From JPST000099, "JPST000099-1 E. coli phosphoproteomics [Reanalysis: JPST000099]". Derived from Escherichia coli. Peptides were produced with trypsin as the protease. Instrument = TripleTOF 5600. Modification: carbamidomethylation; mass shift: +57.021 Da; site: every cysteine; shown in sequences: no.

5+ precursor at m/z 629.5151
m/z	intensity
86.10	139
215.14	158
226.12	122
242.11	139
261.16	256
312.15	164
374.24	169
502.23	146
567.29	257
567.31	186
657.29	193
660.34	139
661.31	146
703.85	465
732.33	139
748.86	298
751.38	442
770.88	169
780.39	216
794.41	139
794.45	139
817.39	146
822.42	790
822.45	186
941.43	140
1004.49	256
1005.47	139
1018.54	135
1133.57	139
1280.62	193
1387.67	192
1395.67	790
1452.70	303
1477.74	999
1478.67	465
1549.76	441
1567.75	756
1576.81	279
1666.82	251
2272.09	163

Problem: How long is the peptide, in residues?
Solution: It has 29 residues.

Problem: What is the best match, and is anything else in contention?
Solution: {"LENRTHAPVDFDTAVASTITSHDAGYINK": "99%"}

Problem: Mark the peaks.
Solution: 86.10 = imm. L/I; 215.14 = a_2; 261.16 = y_2; 312.15 = internal PVD; 374.24 = y_3; 567.29 = b_10(2+); 660.34 = y_12(2+); 703.85 = y_13(2+); 748.86 = b_13(2+); 751.38 = b_6; 780.39 = y_7; 822.42 = b_7; 1004.49 = y_9; 1018.54 = b_9; 1133.57 = b_10; 1280.62 = b_11; 1395.67 = b_12; 1477.74 = y_14; 1549.76 = b_14-H2O; 1567.75 = b_14; 1576.81 = y_15; 1666.82 = b_15

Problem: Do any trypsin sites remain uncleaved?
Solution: The chain stayed uncut after R4, which makes 1.